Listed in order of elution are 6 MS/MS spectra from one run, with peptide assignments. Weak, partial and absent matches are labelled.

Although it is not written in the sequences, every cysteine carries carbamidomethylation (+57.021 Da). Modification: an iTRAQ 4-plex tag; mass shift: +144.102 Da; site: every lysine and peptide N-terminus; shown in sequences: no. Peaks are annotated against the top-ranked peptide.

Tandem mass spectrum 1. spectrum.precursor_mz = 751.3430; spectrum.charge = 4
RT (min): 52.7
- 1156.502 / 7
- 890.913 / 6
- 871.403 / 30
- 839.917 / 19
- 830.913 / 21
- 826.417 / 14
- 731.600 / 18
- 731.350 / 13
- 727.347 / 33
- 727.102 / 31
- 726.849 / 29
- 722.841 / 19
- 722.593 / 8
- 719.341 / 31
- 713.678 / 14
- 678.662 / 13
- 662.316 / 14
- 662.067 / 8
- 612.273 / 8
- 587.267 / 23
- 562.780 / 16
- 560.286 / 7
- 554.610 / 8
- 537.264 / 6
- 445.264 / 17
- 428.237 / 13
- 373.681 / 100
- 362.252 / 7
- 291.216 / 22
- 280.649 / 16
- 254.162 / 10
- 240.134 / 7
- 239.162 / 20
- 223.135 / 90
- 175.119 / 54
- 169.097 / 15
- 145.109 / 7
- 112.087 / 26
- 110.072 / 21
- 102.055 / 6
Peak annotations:
immonium E 102.055
immonium R-NH3 112.087
whole tag 145.109
int PA 169.097
y1 175.119
y4²⁺ 223.135
int PAA 240.134
int PR 254.162
y5²⁺ 280.649
y7²⁺ 373.681
y4-NH3 428.237
y4 445.264
int PPAAAE 537.264
y5 560.286
b9-H3PO4²⁺ 562.780
y12²⁺ 587.267
y21³⁺ 678.662
p-H3PO4⁴⁺ 726.849
p-H3PO4⁴⁺ M+1 727.102
p-H3PO4⁴⁺ M+2 727.347
b15-H3PO4²⁺ 830.913
b7-H3PO4 871.403
y19²⁺ 890.913
y12-NH3 1156.502
Top candidate: DGAERES[+79.9663]PRPPAAAEAPAGSDGEDGGRR (0.90)
Bonds covered: 7 of 27; Protein: La-related protein 1 (Larp1, Q6ZQ58)

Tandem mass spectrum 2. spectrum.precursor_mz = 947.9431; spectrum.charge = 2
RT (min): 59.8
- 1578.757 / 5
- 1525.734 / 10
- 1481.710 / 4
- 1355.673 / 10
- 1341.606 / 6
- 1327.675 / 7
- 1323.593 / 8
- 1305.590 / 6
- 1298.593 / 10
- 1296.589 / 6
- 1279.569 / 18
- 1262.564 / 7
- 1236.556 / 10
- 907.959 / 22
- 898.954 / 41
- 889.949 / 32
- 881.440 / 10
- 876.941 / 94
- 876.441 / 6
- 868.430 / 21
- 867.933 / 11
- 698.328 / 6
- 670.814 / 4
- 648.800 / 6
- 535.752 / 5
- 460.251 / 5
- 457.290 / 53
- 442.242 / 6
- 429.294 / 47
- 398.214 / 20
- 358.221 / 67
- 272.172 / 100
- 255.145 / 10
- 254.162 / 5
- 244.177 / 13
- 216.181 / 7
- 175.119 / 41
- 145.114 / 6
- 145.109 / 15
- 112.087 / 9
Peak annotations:
immonium R-NH3 112.087
whole tag 145.109
y1 175.119
a1 216.181
b1 244.177
y2-H2O 254.162
y2-NH3 255.145
y2 272.172
b2 358.221
a3 429.294
y4-H3PO4 442.242
b3 457.290
y12-H3PO4²⁺ 670.814
p-H3PO4²⁺ 898.954
a11 1327.675
b11 1355.673
b13-H3PO4 1525.734
Top candidate: VNVPEESRNGETS[+79.9663]PR (0.85)
Bonds covered: 6 of 14; Protein: Gamma-adducin (Add3, Q9QYB5)

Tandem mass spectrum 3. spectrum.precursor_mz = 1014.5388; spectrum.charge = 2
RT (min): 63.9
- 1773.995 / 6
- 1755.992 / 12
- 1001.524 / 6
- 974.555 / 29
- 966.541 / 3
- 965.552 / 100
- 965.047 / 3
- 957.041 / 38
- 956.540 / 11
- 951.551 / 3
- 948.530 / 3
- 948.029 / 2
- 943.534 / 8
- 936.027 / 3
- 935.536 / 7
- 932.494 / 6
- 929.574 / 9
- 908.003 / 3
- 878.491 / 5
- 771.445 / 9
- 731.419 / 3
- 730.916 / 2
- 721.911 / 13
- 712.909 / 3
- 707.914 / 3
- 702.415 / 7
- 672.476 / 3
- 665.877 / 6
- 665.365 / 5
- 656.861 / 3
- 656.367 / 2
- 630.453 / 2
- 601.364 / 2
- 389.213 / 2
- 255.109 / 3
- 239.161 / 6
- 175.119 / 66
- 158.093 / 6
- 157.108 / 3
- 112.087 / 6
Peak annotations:
immonium R-NH3 112.087
y1-H2O 157.108
y1-NH3 158.093
y1 175.119
y3 389.213
y5 601.364
b9-H3PO4²⁺ 665.365
b3 672.476
y6 702.415
b10-H3PO4²⁺ 721.911
b11-H3PO4²⁺ 771.445
b13-H3PO4²⁺ 878.491
b5 929.574
y8 932.494
p-H3PO4²⁺ 965.552
y9-H3PO4 1001.524
b13-H3PO4 1755.992
Top candidate: VKRQES[+79.9663]TETLVVDR (0.90); or VKRQEST[+79.9663]ETLVVDR (0.05)
These differ only in where the modification sits.
Bonds covered: 7 of 13; Protein: TRAF3-interacting protein 1 (Traf3ip1, Q149C2)

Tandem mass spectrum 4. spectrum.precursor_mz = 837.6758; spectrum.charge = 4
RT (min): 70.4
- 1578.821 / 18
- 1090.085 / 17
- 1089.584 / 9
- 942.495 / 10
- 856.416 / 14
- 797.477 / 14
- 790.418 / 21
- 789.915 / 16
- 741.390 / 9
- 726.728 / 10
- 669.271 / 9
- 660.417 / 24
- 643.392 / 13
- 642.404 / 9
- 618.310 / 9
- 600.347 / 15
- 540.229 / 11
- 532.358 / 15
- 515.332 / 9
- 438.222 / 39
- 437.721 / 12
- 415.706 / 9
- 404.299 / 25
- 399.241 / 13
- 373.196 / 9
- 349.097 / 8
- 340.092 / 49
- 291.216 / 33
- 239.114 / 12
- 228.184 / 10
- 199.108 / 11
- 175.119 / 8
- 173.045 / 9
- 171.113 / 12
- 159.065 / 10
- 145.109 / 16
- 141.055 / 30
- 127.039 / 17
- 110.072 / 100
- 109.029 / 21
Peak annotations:
immonium H 110.072
whole tag 145.109
int PT-CO 171.113
int PT 199.108
int TH 239.114
y1 291.216
y5²⁺ 399.241
y2 404.299
b7-H3PO4²⁺ 437.721
b3-H3PO4 438.222
y3-NH3 515.332
y3 532.358
int PPTED 540.229
int PETK 600.347
y4-H2O 642.404
y4-NH3 643.392
y4 660.417
int PPTEDE 669.271
y16³⁺ 726.728
y11²⁺ 741.390
y12²⁺ 789.915
y12²⁺ M+1 790.418
y5 797.477
y16²⁺ 1089.584
y16²⁺ M+1 1090.085
y12 1578.821
Top candidate: SHS[+79.9663]PTHTPTPETKPPTEDELHQQIK (0.60); or SHSPTHT[+79.9663]PTPETKPPTEDELHQQIK (0.10); or S[+79.9663]HSPTHTPTPETKPPTEDELHQQIK (0.10)
These differ only in where the modification sits.
Protein: Regulator of G-protein signaling 7 (Rgs7, O54829)

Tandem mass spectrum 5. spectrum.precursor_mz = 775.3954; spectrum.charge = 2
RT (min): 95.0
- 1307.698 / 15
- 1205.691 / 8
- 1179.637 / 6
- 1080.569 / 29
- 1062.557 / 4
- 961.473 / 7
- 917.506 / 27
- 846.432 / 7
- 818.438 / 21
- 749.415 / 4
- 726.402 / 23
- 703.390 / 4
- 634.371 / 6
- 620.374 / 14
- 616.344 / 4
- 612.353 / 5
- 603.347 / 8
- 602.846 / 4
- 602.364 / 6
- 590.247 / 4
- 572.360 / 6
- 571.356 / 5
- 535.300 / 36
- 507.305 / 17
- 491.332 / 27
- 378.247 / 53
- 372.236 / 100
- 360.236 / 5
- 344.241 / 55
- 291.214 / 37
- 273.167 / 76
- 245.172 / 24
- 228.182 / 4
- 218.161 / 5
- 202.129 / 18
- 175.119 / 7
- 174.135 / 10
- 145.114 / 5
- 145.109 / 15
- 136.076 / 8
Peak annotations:
immonium Y 136.076
whole tag 145.109
a1 174.135
b1 202.129
a2 245.172
b2 273.167
y1 291.214
a3 344.241
y2-H2O 360.236
b3 372.236
y2 378.247
y3 491.332
a4 507.305
b4 535.300
y4-H2O 602.364
y4-NH3 603.347
y4 620.374
b5 634.371
b6-H3PO4 703.390
p-H3PO4²⁺ 726.402
y5 749.415
y6-H3PO4 818.438
y7-H3PO4 917.506
b8-H3PO4 961.473
y8-H3PO4 1080.569
y9-H3PO4 1179.637
Top candidate: GAVYVS[+79.9663]EELSK (0.99)
Bonds covered: 10 of 10; Protein: A-kinase anchor protein 12 (Akap12, Q9WTQ5)

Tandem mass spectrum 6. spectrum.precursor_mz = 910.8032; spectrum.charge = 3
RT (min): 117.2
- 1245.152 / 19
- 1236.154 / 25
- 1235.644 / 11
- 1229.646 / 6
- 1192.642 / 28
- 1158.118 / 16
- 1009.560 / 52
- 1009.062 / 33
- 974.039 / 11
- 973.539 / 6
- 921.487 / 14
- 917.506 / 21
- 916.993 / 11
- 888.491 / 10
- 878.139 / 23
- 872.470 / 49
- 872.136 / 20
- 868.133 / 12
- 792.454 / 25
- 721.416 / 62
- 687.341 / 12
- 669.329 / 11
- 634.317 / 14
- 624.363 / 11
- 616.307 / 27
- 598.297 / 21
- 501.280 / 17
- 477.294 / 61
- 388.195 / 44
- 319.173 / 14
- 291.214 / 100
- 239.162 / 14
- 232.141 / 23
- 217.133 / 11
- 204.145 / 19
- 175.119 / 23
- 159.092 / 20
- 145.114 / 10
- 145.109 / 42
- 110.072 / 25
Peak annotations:
whole tag 145.109
immonium W 159.092
a1 204.145
b1 232.141
y1 291.214
b2 319.173
b3-H3PO4 388.195
y2 477.294
b4-H3PO4 501.280
b5-H3PO4 616.307
y3 624.363
b6-H3PO4 687.341
y4 721.416
y5 792.454
p-H3PO4³⁺ 878.139
y12²⁺ 888.491
y13²⁺ 916.993
y6 921.487
y14²⁺ 973.539
y14²⁺ M+1 974.039
y15²⁺ 1009.062
y15²⁺ M+1 1009.560
Top candidate: SSS[+79.9663]LDALGPARKEEEAPFWK (0.95)
Bonds covered: 12 of 19; Protein: Uncharacterized protein C1orf198 homolog (Q8C3W1)

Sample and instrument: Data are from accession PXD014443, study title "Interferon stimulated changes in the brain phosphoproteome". Organism(s): Mus musculus. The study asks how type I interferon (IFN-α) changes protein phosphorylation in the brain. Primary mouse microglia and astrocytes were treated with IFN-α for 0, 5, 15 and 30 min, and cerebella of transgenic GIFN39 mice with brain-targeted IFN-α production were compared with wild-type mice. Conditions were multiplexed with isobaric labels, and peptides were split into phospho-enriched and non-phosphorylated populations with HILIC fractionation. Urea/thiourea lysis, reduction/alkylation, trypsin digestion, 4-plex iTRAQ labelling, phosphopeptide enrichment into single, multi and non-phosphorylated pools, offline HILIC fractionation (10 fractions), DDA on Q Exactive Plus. Sample conditions: material: primary astrocytes; extract: singly phosphorylated peptides; fraction: 2. Protein cleavage by trypsin.